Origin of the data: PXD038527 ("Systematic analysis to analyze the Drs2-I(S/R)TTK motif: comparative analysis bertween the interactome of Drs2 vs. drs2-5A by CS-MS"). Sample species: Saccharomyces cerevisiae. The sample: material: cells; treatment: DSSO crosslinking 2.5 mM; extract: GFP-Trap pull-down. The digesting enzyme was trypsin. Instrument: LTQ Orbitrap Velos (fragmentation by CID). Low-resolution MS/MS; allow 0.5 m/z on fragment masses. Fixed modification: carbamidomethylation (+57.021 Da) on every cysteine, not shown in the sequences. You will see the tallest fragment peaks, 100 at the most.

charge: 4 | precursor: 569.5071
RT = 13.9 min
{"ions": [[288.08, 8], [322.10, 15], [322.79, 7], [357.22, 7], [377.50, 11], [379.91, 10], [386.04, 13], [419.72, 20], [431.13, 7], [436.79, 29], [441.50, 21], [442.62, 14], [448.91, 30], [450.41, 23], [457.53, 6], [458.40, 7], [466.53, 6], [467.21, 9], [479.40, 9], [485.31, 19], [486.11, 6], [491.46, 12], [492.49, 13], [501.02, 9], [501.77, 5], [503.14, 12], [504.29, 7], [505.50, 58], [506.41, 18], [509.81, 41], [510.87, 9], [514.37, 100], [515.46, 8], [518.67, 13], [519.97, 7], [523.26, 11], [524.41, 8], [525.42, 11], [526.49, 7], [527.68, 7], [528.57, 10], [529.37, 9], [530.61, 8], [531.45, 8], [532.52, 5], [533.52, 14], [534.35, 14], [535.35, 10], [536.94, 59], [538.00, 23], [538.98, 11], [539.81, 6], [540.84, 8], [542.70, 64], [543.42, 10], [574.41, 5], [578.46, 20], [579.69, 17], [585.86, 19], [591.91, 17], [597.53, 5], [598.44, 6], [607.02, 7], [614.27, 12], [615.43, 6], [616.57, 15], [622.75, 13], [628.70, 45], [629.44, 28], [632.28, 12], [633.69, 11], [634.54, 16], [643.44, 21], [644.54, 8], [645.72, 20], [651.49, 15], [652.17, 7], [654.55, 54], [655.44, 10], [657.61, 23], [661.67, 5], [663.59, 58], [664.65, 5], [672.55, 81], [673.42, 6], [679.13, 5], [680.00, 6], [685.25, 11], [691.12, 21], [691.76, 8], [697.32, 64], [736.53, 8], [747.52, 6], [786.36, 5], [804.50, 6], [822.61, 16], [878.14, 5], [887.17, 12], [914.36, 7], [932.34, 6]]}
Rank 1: DATSQEN[+0.9840]GQSTQQQQPPHHR (very likely, 95%)
Mods: deamidation on N7
Molecular formula: C90H139N33O37
Monoisotopic mass: 2274.0010 Da
Intensity explained: 29%
Backbone bonds with an ion: 9 of 19
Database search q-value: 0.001
From protein: RNA-binding protein SRO9 (SRO9, P25567)
Position in protein: 157-176
Neutral mass: 2273.999 Da
Ion assignments: b3+ at 288.08, b4-H2O+ at 357.22, b5+ at 503.14, y8++ at 514.37, b6-H2O+ at 614.27, b6-H2O+ iso1 at 615.43, y10++ at 628.70, b6+ at 632.28, y5+ at 643.44, y5+ iso1 at 644.54, y17+++ at 663.59, y11++ at 672.55, y18+++ at 697.32, y12++ at 736.53, b8-H2O+ at 786.36, b8+ at 804.50, y14++ at 822.61, y15++ at 887.17, b9+ at 932.34